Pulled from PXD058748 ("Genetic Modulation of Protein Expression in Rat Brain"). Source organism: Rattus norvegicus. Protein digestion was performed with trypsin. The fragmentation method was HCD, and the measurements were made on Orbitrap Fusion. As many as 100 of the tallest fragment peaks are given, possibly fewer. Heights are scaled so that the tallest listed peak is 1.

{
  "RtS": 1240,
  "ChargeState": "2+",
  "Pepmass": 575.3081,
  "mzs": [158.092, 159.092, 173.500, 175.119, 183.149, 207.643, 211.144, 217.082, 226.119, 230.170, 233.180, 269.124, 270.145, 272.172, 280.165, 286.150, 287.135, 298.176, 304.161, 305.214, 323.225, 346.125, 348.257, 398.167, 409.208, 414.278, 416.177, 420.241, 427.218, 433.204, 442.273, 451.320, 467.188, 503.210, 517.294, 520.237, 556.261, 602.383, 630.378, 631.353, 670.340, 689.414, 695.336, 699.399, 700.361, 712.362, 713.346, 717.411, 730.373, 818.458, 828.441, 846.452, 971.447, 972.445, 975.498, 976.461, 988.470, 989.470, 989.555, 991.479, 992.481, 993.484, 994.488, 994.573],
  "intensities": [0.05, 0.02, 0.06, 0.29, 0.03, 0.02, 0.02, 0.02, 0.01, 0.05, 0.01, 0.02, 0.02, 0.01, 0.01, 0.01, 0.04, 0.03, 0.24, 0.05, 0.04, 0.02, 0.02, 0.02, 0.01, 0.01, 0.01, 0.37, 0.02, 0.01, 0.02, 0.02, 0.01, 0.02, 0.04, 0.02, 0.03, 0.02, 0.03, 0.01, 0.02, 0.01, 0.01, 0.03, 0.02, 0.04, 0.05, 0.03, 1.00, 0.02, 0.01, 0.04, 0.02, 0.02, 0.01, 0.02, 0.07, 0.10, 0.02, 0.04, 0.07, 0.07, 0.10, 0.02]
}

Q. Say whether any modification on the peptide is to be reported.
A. Yes, it has a TMTpro tag on the N-terminus.

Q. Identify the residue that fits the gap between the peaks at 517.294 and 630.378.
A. The interval measures 113.084 and matches leucine or isoleucine (L/I), residue mass 113.084.

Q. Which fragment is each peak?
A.
mz,ion
175.119,y1 +R
304.161,y2 +E
433.204,y3 +E
520.237,y4 +S
730.373,y6 +PL
420.241,b1 +(tmtpro)-D
517.294,b2 +P
630.378,b3 +L
717.411,b4 +S
846.452,b5 +E
975.498,b6 +E
158.092,y1-NH3
286.150,y2-H2O
287.135,y2-NH3
416.177,y3-NH3
503.210,y4-NH3
712.362,y6-H2O
713.346,y6-NH3
699.399,b4-H2O
828.441,b5-H2O
602.383,a3
689.414,a4
818.458,a5
183.149,internal-PL-CO
211.144,internal-PL
217.082,internal-SE
280.165,internal-PLS-H2O
298.176,internal-PLS
346.125,internal-SEE
427.218,internal-PLSE
556.261,internal-PLSEE
305.214,intact tag

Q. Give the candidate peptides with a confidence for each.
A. (tmtpro)-DPLSEER (prob. 0.99)

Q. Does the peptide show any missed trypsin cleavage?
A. None.

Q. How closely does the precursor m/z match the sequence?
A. The calculated m/z is 575.3072, so the error is +1.6 ppm.

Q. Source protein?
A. Inositol hexakisphosphate and diphosphoinositol-pentakisphosphate kinase 1 (Ppip5k1, P0C644), residues 894 to 900 (other genes whose proteins hold it: 1).